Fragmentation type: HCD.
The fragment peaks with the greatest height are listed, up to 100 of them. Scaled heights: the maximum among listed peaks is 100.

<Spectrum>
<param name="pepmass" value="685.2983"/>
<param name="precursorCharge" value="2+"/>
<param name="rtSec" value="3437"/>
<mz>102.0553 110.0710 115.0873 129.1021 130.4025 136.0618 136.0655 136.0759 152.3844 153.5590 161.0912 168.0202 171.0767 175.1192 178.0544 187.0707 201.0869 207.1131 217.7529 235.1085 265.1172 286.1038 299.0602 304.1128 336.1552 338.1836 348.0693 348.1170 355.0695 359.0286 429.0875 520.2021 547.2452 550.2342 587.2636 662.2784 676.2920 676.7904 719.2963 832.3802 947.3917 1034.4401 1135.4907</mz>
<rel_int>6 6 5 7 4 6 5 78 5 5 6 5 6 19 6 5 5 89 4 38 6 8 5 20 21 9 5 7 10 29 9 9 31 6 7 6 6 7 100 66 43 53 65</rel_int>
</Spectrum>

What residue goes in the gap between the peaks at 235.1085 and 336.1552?
Delta = 101.0467; match: threonine (T) (residue mass 101.0477).

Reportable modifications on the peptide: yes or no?
Negative.

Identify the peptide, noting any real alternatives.
* AYTSDLGDENER (prob. 0.99)

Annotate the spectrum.
719.2963 [y6], 207.1131 [a2], 136.0759 [imm Y], 832.3802 [y7], 1135.4907 [y10], 1034.4401 [y9], 235.1085 [b2], 547.2452 [y4], 336.1552 [b3], 304.1128 [internal TSD], 175.1192 [y1], 520.2021 [b5-18], 286.1038 [internal TSD-18], 676.7904 [precursor-17(2+)], 662.2784 [y5], 676.2920 [precursor-18(2+)], 265.1172 [internal YT], 102.0553 [imm E]

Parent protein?
Serine hydrolase RBBP9 (RBBP9, O75884), residues 98 to 109.

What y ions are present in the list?
y1, y4, y5, y6, y7, y9 and y10.

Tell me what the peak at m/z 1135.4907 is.
At m/z 1135.4907 the ion is y10, which denotes the last 10 residues (TSDLGDENER), charge 1+.

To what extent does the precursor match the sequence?
We calculate m/z 685.2970, so the error is +2.0 ppm.